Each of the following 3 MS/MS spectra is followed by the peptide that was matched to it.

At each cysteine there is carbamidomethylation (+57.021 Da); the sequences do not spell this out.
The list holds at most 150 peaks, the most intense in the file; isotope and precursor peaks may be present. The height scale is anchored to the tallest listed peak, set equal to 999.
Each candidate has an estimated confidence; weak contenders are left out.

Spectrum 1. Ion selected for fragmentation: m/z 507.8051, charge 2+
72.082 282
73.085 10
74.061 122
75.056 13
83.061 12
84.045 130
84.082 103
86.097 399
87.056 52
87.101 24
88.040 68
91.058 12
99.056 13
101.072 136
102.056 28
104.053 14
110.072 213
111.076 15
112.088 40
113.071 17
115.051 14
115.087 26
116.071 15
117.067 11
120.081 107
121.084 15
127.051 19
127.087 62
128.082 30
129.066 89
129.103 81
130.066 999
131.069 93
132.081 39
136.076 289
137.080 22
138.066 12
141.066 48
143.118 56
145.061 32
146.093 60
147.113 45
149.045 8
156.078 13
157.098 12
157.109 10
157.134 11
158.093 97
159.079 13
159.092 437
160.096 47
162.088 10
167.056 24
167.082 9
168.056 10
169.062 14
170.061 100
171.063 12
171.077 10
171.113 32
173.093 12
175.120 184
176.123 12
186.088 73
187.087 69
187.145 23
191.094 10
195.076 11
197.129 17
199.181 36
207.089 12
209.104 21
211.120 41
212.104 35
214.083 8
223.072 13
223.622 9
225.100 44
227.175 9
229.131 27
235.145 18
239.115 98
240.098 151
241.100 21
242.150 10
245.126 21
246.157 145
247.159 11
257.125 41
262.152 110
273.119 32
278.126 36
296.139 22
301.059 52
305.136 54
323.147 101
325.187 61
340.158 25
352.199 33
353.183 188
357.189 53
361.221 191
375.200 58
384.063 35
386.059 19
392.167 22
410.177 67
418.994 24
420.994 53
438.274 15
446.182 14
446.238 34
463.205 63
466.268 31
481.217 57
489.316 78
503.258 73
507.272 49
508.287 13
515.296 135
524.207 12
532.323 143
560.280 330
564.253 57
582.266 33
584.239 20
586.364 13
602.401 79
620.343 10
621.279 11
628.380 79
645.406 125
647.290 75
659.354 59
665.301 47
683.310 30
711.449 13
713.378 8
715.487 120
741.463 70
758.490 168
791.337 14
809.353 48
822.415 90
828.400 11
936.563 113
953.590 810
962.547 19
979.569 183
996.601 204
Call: QQLLK(carb)VSR, probability 90%
Calculated monoisotopic mass: 1013.5982 Da | Mass error: -2.5 ppm | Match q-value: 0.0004 | Precursor neutral mass: 1013.596 Da | Stretches of unproven order: none
Assigned peaks: 72.082 -> Imm-V | 73.085 -> Imm-V 13C | 84.045 -> Imm-Q-NH3 | 86.097 -> Imm-L/I | 87.101 -> Imm-L/I 13C | 101.072 -> a1 | 112.088 -> Imm-R-NH3 | 157.109 -> y1-H2O | 158.093 -> y1-NH3 | 175.120 -> y1 | 176.123 -> y1 13C | 229.131 -> a2 | 239.115 -> b2-H2O | 240.098 -> b2-NH3 | 241.100 -> b2-NH3 13C | 245.126 -> y2-NH3 | 257.125 -> b2 | 262.152 -> y2 | 352.199 -> b3-H2O | 353.183 -> b3-NH3 | 361.221 -> y3 | 466.268 -> b4-NH3 | 515.296 -> y4-NH3 | 532.323 -> y4 | 628.380 -> y5-NH3 | 645.406 -> y5 | 741.463 -> y6-NH3 | 758.490 -> y6

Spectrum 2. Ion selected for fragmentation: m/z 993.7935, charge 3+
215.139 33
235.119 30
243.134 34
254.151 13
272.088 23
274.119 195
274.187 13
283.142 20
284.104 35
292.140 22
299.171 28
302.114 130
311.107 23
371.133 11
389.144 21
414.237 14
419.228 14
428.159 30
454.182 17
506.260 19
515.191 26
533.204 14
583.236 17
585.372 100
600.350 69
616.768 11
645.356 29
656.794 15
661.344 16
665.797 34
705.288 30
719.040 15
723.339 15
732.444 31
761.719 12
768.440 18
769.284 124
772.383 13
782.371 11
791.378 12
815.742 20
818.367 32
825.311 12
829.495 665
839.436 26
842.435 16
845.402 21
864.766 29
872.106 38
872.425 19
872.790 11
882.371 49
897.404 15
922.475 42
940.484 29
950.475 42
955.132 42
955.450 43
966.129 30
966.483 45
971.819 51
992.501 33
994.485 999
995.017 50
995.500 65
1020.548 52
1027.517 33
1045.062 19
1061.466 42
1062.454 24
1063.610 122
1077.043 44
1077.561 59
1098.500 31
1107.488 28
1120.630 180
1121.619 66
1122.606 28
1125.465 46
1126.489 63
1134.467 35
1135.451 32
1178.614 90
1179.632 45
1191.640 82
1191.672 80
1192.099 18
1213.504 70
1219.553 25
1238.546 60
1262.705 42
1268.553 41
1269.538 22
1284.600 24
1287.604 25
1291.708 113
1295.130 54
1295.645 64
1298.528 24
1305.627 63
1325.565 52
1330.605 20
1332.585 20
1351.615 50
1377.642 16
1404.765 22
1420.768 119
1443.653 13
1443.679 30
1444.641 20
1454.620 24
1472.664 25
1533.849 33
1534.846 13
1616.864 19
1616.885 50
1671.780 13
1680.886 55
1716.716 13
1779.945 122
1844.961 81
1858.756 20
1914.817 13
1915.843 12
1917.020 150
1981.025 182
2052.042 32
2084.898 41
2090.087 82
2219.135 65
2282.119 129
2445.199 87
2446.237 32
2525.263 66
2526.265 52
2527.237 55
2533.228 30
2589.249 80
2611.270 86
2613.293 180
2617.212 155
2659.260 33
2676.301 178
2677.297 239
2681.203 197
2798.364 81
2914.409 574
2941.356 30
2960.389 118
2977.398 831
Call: DWSGSYETAHYM(ox)LGTAAGPHPFPTIVR as its M+2 isotope, probability 90%
Calculated monoisotopic mass: 2976.3865 Da | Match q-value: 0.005 | Precursor neutral mass: 2978.359 Da (M+2 peak) | Stretches of unproven order: D1-W2, G4-S5, G14-T15, P19-H20, P23-I25, V26-R27
Assigned peaks: 274.119 -> a2 | 274.187 -> y2 | 284.104 -> b2-H2O | 292.140 -> internal GPH | 302.114 -> b2 | 371.133 -> b3-H2O | 389.144 -> b3 | 428.159 -> b4-H2O | 515.191 -> b5-H2O | 533.204 -> b5 | 585.372 -> y5 | 732.444 -> y6 | 825.311 -> b7 | 829.495 -> y7 | 922.475 -> y17 2+ | 1063.610 -> y9 | 1077.043 -> y20 2+ | 1120.630 -> y10 | 1134.467 -> b10 | 1191.672 -> y11 | 1262.705 -> y12 | 1295.130 -> y24 2+ | 1420.768 -> y14 | 1533.849 -> y15 | 1534.846 -> y15 13C | 1616.885 -> y16-CH4SO | 1680.886 -> y16 | 1779.945 -> y17-CH4SO | 1914.817 -> b18 | 1917.020 -> y18-CH4SO | 1981.025 -> y18 | 2052.042 -> y19 | 2084.898 -> b20-CH4SO | 2282.119 -> y21 | 2445.199 -> y22 | 2525.263 -> y24-CH4SO | 2526.265 -> y24-CH4SO 13C | 2589.249 -> y24 | 2659.260 -> y25-NH3 | 2676.301 -> y25 | 2677.297 -> y25 13C | 2798.364 -> y26-CH4SO | 2977.398 -> precursor

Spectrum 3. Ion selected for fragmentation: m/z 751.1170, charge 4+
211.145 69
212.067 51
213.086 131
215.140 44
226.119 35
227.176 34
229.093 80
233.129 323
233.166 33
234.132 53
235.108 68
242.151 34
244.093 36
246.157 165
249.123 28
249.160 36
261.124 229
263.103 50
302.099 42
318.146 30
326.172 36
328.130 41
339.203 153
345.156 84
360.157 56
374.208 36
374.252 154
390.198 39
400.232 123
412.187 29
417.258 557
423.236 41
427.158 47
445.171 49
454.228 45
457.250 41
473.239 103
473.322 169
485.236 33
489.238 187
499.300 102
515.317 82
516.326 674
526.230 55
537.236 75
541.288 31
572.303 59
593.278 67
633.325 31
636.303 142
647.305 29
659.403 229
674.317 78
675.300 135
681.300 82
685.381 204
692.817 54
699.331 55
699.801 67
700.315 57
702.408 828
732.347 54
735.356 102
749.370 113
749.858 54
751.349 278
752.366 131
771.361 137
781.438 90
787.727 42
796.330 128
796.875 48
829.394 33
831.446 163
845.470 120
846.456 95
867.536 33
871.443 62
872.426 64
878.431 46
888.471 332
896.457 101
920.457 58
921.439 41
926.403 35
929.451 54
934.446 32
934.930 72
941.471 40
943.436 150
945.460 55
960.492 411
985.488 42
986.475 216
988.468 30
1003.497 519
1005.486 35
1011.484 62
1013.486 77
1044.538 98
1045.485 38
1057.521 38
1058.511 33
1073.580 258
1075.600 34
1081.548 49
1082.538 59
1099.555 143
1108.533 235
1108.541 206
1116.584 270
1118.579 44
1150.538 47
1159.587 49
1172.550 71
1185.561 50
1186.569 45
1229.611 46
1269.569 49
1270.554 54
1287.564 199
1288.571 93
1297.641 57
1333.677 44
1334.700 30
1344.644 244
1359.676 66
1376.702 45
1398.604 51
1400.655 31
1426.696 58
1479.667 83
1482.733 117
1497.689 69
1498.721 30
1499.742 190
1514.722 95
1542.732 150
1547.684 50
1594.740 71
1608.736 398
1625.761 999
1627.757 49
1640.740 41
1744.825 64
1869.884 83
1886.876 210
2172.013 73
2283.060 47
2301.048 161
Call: NNDTVHDFTKDPIQPYIDGEWVK(carb)AR, probability 90%
Calculated monoisotopic mass: 3000.4366 Da | Mass error: +0.8 ppm | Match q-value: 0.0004 | Precursor neutral mass: 3000.439 Da | Stretches of unproven order: D3-T4, F8-K10, P15-Y16, A24-R25
Assigned peaks: 211.145 -> internal PI | 212.067 -> b2-NH3 | 213.086 -> internal DP | 226.119 -> internal QP | 229.093 -> b2 | 233.129 -> internal PY-CO | 234.132 -> internal PY-CO 13C | 235.108 -> internal DF-CO | 242.151 -> internal IQ | 246.157 -> y2 | 249.123 -> internal FT | 261.124 -> internal PY | 263.103 -> internal DF | 302.099 -> internal DGE | 326.172 -> internal DPI | 339.203 -> internal PIQ | 374.208 -> internal PYI | 400.232 -> y3-NH3 | 417.258 -> y3 | 427.158 -> b4-H2O | 445.171 -> b4 | 454.228 -> internal DPIQ | 489.238 -> internal PYID | 499.300 -> y4-NH3 | 516.326 -> y4 | 526.230 -> b5-H2O | 572.303 -> y14 3+ | 675.300 -> internal PYIDGE | 681.300 -> b6 | 685.381 -> y5-NH3 | 692.817 -> b12 2+ | 702.408 -> y5 | 796.330 -> b7 | 829.394 -> b21 3+ | 831.446 -> y6 | 871.443 -> y7-NH3 | 888.471 -> y7 | 934.446 -> b16-H2O 2+ | 934.930 -> b16-NH3 2+ | 943.436 -> b16 2+ | 985.488 -> y8-H2O | 986.475 -> y8-NH3 | 1003.497 -> y8 | 1099.555 -> y9-NH3 | 1116.584 -> y9 | 1150.538 -> b20 2+ | 1172.550 -> b10 | 1229.611 -> y20 2+ | 1269.569 -> b11-H2O | 1270.554 -> b11-NH3 | 1287.564 -> b11 | 1288.571 -> b11 13C | 1359.676 -> y11-NH3 | 1376.702 -> y11 | 1497.689 -> b13 | 1608.736 -> b14-NH3 | 1625.761 -> b14

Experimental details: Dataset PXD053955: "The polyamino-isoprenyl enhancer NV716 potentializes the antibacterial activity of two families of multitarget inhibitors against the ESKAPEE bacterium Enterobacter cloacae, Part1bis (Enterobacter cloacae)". Sample source (organism): Enterobacter cloacae. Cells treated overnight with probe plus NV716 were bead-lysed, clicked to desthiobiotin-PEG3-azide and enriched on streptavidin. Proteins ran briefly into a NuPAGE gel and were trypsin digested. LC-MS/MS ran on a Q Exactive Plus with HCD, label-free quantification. Cleavage enzyme: trypsin. Instrument of acquisition: Q Exactive Plus. Where isotope peaks gave a fragment's charge, it was converted to its singly charged m/z.